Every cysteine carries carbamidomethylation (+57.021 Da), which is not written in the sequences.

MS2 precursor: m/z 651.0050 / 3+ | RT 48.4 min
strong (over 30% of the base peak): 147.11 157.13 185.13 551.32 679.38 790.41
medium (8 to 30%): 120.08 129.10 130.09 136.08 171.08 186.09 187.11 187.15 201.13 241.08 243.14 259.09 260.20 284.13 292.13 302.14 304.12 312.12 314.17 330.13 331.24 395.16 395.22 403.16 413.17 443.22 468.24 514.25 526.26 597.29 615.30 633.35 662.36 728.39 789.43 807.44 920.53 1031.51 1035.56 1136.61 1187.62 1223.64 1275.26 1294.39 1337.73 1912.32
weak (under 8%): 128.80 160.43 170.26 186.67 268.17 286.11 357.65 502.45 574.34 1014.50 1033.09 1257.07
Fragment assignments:
147.11: y1
260.20: y2
331.24: y3
551.32: y5
679.38: y6
807.44: y7
920.53: y8
1035.56: y9
1136.61: y10
1223.64: y11
185.13: b2
314.17: b3
443.22: b4
514.25: b5
615.30: b6
728.39: b7
1031.51: b10
129.10: y1-H2O
130.09: y1-NH3
662.36: y6-NH3
790.41: y7-NH3
597.29: b6-H2O
157.13: a2
186.09: int QG
201.13: int LS
241.08: int EE-H2O
243.14: int LE
259.09: int EE
284.13: int EAT-H2O
286.11: int STD-H2O
292.13: int GYA
302.14: int EAT
304.12: int STD
312.12: int EEA-H2O
330.13: int EEA
136.08: imm(Y)
Rank 1: ALEEATLSTDLQQGYALK (0.99)
Molecular formula: C85H139N21O31
Calculated mass: 1949.9946 Da
Precursor mass error: -0.7 ppm
Share of listed intensity explained: 75%
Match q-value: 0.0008
Neutral mass: 1949.993 Da
Cleavage: one end was not made by the enzyme
Residues the ladder does not order: A1-L2, G14-Y15

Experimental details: Cleavage enzyme: trypsin. Spectra from Orbitrap Exploris 480, fragmentation method HCD.